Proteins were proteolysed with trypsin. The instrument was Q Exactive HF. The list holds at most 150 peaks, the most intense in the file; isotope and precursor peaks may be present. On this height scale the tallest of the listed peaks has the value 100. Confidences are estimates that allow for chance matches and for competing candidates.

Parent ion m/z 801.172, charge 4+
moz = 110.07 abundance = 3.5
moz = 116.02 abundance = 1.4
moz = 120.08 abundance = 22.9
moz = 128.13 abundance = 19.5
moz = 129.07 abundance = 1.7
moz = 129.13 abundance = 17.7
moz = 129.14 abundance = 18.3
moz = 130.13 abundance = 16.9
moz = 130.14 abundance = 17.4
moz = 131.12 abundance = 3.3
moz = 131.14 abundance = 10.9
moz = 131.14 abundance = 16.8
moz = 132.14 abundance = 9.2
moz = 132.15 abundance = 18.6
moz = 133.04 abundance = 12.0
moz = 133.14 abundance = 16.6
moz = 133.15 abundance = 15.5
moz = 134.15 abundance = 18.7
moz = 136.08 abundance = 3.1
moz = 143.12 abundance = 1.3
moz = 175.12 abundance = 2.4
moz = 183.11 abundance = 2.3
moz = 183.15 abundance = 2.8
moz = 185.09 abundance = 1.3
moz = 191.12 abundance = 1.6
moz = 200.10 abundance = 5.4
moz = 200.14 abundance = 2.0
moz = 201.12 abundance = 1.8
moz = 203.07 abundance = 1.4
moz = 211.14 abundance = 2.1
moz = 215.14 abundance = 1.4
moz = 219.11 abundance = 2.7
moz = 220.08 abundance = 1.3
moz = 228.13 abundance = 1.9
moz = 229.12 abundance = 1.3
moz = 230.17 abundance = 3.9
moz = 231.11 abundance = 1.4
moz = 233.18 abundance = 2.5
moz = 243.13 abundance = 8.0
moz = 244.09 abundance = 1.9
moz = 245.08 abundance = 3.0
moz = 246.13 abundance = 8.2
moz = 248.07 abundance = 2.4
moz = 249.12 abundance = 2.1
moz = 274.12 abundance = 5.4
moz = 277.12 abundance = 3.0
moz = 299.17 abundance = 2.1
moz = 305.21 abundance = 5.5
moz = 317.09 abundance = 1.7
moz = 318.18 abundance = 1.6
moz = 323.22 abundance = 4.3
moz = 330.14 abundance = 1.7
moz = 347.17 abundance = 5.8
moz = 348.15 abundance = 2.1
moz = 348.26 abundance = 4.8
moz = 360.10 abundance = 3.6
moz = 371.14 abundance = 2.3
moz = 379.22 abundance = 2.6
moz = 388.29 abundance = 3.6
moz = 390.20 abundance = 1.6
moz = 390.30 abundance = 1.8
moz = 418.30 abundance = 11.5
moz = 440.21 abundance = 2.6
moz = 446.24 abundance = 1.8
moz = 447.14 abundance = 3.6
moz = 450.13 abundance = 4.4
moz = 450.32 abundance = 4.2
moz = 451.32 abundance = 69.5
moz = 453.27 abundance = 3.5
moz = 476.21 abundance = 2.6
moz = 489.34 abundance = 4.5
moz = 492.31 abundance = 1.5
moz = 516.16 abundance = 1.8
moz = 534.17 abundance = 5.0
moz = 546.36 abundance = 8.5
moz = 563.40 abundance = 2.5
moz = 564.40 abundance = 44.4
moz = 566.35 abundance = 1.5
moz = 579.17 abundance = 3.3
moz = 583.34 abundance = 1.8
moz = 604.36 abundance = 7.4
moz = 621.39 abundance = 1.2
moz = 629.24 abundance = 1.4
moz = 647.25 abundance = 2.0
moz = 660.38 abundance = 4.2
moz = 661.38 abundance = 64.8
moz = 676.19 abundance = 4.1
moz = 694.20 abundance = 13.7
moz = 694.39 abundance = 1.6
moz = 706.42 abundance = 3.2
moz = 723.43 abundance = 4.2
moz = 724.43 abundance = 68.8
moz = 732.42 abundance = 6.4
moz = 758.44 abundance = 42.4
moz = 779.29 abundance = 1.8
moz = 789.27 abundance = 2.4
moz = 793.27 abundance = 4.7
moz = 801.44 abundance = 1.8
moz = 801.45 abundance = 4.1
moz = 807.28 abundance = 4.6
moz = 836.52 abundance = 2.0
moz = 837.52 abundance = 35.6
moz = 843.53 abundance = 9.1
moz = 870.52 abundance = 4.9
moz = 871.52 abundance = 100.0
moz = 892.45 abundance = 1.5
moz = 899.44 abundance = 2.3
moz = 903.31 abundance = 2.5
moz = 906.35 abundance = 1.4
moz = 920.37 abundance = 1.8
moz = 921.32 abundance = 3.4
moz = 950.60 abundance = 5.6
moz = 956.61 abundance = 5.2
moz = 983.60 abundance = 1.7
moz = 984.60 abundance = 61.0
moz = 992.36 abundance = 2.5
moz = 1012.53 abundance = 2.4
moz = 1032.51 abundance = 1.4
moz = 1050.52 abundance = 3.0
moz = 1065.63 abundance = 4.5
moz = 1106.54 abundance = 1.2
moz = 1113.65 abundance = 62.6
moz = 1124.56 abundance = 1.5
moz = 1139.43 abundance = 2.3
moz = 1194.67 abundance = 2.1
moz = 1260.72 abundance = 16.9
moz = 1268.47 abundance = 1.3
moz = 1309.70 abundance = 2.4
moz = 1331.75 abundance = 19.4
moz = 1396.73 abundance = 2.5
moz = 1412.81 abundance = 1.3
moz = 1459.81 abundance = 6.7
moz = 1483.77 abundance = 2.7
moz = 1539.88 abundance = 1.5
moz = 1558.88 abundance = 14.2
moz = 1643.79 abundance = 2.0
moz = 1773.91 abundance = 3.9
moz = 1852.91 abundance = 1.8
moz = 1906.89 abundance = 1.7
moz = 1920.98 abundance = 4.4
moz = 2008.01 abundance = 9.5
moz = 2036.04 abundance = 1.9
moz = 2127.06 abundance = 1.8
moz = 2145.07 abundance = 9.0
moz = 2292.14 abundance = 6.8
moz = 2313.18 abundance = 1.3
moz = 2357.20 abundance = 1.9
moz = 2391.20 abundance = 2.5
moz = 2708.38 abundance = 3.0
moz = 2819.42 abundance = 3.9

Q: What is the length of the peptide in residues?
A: Residues: 22.

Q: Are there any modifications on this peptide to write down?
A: Yes: a TMTpro tag on the N-terminus, carbamidomethylation on C12, carbamidomethylation on C20 and a TMTpro tag on K22.

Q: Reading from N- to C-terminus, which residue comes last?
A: That is lysine (K).

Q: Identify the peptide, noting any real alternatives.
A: {"(tmtpro)-IQDPLIEFAQVC(cam)SSDEDILC(cam)LK(tmtpro)": "99%"}

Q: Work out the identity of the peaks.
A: 451.32 is y1, 564.40 is y2, 724.43 is y3, 837.52 is y4, 950.60 is y5, 1065.63 is y6, 1194.67 is y7, 1309.70 is y8, 1396.73 is y9, 1483.77 is y10, 1643.79 is y11, 418.30 is b1, 546.36 is b2, 661.38 is b3, 758.44 is b4, 871.52 is b5, 984.60 is b6, 1113.65 is b7, 1260.72 is b8, 1331.75 is b9, 1459.81 is b10, 1558.88 is b11, 2008.01 is b15, 706.42 is y3-H2O, 1852.91 is y13-H2O, 390.30 is a1, 843.53 is a5, 956.61 is a6, 183.15 is internal PL-CO, 191.12 is internal FA-CO, 200.10 is internal AQ, 200.14 is internal QV-CO, 201.12 is internal DI-CO, 203.07 is internal SD, 211.14 is internal PL, 215.14 is internal IE-CO, 219.11 is internal FA, 220.08 is internal C(cam)S-CO, 228.13 is internal QV, 229.12 is internal DI, 243.13 is internal IE, 244.09 is internal QD, 245.08 is internal DE, 246.13 is internal LC(cam)-CO, 248.07 is internal C(cam)S, 249.12 is internal EF-CO, 274.12 is internal LC(cam), 277.12 is internal EF, 299.17 is internal AQV, 330.14 is internal EFA-H2O, 347.17 is internal FAQ, 348.15 is internal EFA, 360.10 is internal DED, 390.20 is internal IEF, 446.24 is internal FAQV, 447.14 is internal SDED, 450.13 is internal C(cam)SSD, 453.27 is internal PLIE, 476.21 is internal EFAQ, 120.08 is Imm-F, 133.04 is Imm-C(cam), 305.21 is tag ion, 128.13 is tag reporter, 129.13 is tag reporter, 129.14 is tag reporter, 130.13 is tag reporter, 130.14 is tag reporter, 131.14 is tag reporter, 131.14 is tag reporter, 132.14 is tag reporter, 132.15 is tag reporter, 133.14 is tag reporter, 133.15 is tag reporter, 134.15 is tag reporter

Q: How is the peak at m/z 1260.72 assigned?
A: mz=1260.72; ion=b8; description=the first 8 residues (IQDPLIEF), charge 1+

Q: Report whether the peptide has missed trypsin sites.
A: The peptide contains none.

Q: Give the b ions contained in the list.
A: b1, b2, b3, b4, b5, b6, b7, b8, b9, b10, b11 and b15.